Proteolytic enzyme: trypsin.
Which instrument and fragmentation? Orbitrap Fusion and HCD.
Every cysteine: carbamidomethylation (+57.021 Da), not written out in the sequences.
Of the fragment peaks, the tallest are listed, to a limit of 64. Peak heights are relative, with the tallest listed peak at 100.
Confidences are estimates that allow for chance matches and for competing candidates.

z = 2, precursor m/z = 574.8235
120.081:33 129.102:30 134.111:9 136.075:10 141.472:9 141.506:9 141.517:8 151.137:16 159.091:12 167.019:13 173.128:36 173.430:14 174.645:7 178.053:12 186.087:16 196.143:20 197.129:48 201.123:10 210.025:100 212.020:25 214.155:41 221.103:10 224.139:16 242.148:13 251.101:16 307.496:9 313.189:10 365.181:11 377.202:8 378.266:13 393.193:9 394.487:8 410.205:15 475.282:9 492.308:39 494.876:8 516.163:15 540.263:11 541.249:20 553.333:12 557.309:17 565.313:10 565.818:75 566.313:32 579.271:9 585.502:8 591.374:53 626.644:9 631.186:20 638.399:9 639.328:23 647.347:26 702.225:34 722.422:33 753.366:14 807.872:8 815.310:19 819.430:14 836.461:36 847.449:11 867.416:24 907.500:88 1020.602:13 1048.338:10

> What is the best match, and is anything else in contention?
QLANMVNNLK(+4) - firm

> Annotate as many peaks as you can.
907.50 y8, 565.82 parent-H2O^2, 591.37 y5, 214.16 a2, 492.31 y4, 836.46 y7, 722.42 y6, 566.31 parent-NH3^2, 867.42 b8-H2O, 639.33 b6-H2O, 541.25 b5-NH3, 224.14 b2-H2O, 151.14 y1, 186.09 int(AN), 410.21 b4-NH3, 819.43 y7-NH3, 753.37 b7-H2O, 242.15 b2, 378.27 y3, 540.26 b5-H2O, 313.19 b3, 475.28 y4-NH3, 134.11 y1-NH3

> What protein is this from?
E3 ubiquitin-protein ligase TRIM21 (TRIM21, P19474), residues 68 to 77.

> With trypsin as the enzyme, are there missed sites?
Zero.